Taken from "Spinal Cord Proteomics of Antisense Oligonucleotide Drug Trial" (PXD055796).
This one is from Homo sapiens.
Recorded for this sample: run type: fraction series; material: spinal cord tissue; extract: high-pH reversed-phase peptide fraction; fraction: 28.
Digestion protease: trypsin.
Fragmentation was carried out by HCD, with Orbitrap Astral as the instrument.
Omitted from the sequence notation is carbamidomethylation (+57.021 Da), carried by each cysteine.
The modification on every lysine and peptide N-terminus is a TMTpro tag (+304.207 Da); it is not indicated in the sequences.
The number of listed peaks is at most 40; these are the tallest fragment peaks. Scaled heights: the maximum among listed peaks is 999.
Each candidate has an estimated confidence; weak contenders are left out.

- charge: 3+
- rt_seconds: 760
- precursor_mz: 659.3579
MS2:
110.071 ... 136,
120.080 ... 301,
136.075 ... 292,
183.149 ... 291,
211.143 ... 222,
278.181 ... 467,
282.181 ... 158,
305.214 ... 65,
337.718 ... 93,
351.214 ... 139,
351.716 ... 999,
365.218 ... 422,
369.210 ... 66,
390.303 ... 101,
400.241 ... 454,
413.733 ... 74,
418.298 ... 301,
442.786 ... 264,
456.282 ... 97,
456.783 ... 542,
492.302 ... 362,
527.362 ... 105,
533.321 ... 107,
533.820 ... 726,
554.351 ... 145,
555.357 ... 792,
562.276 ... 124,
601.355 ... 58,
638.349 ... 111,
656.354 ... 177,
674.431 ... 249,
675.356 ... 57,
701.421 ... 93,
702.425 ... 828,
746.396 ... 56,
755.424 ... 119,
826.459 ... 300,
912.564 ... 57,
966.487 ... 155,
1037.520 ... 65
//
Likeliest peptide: SYTVAIAGYALAQMGR - probable
Modified residues: only the fixed ones; Elemental formula: C82[13C]7H143N21[15N]2O25S; Calculated mass: 1975.0522 Da; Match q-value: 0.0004; Protein match: Complement C3 (C3, P01024); Position in protein: 1186-1201; Organism: Homo sapiens; Observed mass: 1975.052 Da
Annotation:
ion	m/z
y5+	562.276
y6+ +L	675.356
y7+ +A	746.396
y9+ +GY	966.487
y10+ +A	1037.520
b3+ +SYT	656.354
b4+ +V	755.424
b5+ +A	826.459
b3-H2O+	638.349
imm(Y)	136.075
cleaved tag	305.214